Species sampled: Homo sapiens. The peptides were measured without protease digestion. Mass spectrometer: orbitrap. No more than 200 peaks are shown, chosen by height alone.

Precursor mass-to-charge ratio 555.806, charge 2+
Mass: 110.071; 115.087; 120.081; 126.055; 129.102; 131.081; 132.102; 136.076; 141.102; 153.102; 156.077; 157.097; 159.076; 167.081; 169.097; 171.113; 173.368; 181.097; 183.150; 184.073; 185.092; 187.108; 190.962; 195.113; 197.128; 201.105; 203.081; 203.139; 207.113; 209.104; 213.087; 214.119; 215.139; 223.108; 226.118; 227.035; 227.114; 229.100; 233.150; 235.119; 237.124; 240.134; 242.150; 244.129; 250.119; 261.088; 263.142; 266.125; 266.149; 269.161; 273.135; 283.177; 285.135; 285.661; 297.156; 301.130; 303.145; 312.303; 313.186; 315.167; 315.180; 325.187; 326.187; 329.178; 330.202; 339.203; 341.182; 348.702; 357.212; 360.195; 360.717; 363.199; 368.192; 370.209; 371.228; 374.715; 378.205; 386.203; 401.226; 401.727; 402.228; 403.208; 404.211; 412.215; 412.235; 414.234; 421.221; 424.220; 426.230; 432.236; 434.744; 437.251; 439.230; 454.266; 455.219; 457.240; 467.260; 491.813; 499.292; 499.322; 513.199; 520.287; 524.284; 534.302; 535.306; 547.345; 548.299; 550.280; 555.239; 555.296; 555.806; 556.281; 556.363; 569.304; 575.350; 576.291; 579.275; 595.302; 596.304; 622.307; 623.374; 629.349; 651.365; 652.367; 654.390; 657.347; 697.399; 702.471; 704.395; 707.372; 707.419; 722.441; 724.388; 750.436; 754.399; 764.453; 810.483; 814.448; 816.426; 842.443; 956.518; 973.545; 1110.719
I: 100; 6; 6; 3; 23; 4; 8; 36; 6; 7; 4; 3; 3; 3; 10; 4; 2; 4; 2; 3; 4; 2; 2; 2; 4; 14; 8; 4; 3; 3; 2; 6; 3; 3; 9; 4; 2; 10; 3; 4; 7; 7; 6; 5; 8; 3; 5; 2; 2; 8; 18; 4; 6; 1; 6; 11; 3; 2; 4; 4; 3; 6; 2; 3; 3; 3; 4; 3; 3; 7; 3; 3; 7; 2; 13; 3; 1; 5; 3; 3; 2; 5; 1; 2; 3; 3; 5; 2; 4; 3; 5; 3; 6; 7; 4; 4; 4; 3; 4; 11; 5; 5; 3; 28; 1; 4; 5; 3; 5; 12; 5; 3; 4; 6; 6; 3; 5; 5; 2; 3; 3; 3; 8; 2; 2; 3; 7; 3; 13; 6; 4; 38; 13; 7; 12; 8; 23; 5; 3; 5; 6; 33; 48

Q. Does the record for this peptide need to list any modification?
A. No modification to report.

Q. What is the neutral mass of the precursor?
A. Using (m/z − 1.00728) × 2, the mass is 1109.597 Da.

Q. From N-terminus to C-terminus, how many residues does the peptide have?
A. It contains 9 residues.

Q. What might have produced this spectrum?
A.
- HYIRSPPQL (very high)

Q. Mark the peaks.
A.
110.071 Imm-H
132.102 y1
136.076 Imm-Y
242.150 y2-H2O
273.135 a2
285.661 b4^2
301.130 b2
329.178 b5^2
339.203 y3-H2O
357.212 y3
426.230 b7^2
454.266 y4
520.287 internal YIRS
555.806 prec^2
629.349 a5
657.347 b5
697.399 y6
754.399 b6
810.483 y7
956.518 y8-NH3
973.545 y8